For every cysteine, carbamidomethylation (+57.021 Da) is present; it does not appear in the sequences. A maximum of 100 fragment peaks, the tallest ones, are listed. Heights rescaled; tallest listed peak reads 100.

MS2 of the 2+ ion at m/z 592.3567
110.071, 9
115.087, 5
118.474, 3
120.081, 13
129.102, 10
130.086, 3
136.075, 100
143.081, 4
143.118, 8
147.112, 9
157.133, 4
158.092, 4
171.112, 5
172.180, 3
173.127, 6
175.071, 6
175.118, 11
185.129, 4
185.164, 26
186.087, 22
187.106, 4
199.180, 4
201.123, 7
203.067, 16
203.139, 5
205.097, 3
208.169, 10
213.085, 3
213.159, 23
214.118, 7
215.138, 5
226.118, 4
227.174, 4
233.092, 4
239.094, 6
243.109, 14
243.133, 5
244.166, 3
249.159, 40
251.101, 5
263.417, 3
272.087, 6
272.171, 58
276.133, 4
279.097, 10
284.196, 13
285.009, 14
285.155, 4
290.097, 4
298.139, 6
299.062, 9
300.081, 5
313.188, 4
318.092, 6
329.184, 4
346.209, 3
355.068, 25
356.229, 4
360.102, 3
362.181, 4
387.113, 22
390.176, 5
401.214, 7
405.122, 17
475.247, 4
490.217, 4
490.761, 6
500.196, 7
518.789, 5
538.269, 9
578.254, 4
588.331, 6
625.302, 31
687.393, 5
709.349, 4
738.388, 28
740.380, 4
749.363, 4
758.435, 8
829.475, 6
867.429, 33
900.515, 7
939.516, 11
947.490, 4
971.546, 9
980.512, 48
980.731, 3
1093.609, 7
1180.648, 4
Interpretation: VLAAAAVLEQAK [fairly confident]
Formula: C53H94N14O16
Share of listed intensity explained: 15%
Cleavages seen: 9 of 11
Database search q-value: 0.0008
Observed mass: 1182.699 Da
Residues the ladder does not order: V1-L2, Q10-A11
Annotation: {"y(1)-18": 129.102, "y(1)-17": 130.086, "y(1)": 147.112, "a(2)": 185.164, "y(2)-17": 201.123, "b(2)": 213.159, "b(3)": 284.196, "y(3)-17": 329.184, "y(3)": 346.209, "y(4)": 475.247, "y(5)": 588.331, "y(6)": 687.393, "y(7)": 758.435, "y(8)": 829.475, "y(9)": 900.515, "y(10)": 971.546}

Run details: enzyme=trypsin. Mass spectrometer Q Exactive, fragmentation HCD.